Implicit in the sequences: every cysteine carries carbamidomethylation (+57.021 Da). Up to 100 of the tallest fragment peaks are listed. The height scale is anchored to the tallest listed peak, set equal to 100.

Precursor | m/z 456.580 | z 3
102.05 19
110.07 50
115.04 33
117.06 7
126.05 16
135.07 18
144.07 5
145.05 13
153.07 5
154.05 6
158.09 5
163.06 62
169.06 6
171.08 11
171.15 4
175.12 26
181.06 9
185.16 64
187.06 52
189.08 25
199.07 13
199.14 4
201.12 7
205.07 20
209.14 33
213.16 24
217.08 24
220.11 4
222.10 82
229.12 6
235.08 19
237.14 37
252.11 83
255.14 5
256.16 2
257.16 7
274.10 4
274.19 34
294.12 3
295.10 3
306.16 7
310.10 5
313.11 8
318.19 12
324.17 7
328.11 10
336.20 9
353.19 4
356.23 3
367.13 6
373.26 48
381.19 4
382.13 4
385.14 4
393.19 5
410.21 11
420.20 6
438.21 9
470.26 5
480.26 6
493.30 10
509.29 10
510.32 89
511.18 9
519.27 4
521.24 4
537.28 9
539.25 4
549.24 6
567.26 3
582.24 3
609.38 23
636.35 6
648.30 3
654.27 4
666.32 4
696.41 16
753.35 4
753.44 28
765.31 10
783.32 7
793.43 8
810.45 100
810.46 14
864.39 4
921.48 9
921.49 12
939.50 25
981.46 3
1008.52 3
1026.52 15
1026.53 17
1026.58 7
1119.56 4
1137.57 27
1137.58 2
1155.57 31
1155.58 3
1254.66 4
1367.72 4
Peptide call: LVESEGGSVHVVR
Match confidence: 99%
Modifications: none; Explained intensity: 48%; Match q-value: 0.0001
Fragment matches: 102.05 = E immonium; 110.07 = H immonium; 158.09 = y1-17; 175.12 = y1; 185.16 = a2; 201.12 = VE-28 internal; 209.14 = VH-28 internal; 213.16 = b2; 229.12 = VE internal; 237.14 = VH internal; 257.16 = y2-17; 274.10 = SEG internal; 274.19 = y2; 336.20 = VHV internal; 356.23 = y3-17; 373.26 = y3; 381.19 = GSVH internal; 470.26 = y9^2; 493.30 = y4-17; 510.32 = y4; 609.38 = y5; 696.41 = y6; 753.44 = y7; 793.43 = y8-17; 810.45 = y8; 921.49 = y9-18; 939.50 = y9; 1008.52 = y10-18; 1026.53 = y10; 1137.57 = y11-18; 1155.58 = y11; 1254.66 = y12; 1367.72 = parent

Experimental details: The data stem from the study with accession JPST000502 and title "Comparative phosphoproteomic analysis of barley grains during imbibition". Recorded for this sample: organism: Hordeum vulgare; strain: Golden Promise; material: embryo; extract: phosphopeptide enrichment (HAMMOC, titania). Enzyme used for proteolysis: trypsin. MS instrument: TripleTOF 5600.